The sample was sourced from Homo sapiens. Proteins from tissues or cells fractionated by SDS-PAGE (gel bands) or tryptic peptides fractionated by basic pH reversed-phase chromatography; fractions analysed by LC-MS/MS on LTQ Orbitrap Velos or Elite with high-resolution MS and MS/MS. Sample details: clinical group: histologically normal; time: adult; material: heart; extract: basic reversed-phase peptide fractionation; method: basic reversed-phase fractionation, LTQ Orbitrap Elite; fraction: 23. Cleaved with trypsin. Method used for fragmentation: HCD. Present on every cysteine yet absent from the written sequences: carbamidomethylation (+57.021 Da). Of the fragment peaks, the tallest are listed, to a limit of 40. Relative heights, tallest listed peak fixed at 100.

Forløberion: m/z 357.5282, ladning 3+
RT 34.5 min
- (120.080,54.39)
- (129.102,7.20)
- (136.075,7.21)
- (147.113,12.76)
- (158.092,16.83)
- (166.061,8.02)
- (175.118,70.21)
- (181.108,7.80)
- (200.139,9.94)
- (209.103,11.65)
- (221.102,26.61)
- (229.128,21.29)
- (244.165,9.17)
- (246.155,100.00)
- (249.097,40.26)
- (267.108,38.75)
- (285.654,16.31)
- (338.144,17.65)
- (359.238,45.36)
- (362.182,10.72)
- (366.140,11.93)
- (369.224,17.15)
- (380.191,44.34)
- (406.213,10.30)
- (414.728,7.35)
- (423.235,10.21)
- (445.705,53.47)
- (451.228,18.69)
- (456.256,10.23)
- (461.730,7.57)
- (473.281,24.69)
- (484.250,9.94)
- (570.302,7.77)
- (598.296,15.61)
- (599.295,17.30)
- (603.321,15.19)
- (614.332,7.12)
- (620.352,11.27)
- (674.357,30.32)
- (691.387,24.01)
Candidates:
1. LEHAFNIAR (0.99)
PTMs: none; Theoretical neutral mass: 1069.5669 Da; Explained intensity: 75%; Backbone bonds with an ion: 7 of 8; Protein's organism: Homo sapiens; Measured neutral mass: 1069.563 Da; Order not shown by the fragments: L1-E2
Peak assignments: 120.080 -> imm. F; 158.092 -> y1-NH3; 175.118 -> y1; 181.108 -> int(HA-CO); 209.103 -> int(HA); 229.128 -> y2-NH3; 246.155 -> y2; 249.097 -> int(EH-H2O); 267.108 -> int(EH); 338.144 -> int(EHA); 359.238 -> y3; 362.182 -> b3-H2O; 380.191 -> b3; 406.213 -> y7-NH3^2; 414.728 -> y7^2; 423.235 -> a4; 451.228 -> b4; 456.256 -> y4-NH3; 473.281 -> y4; 570.302 -> a5; 598.296 -> b5; 603.321 -> y5-NH3; 620.352 -> y5; 674.357 -> y6-NH3; 691.387 -> y6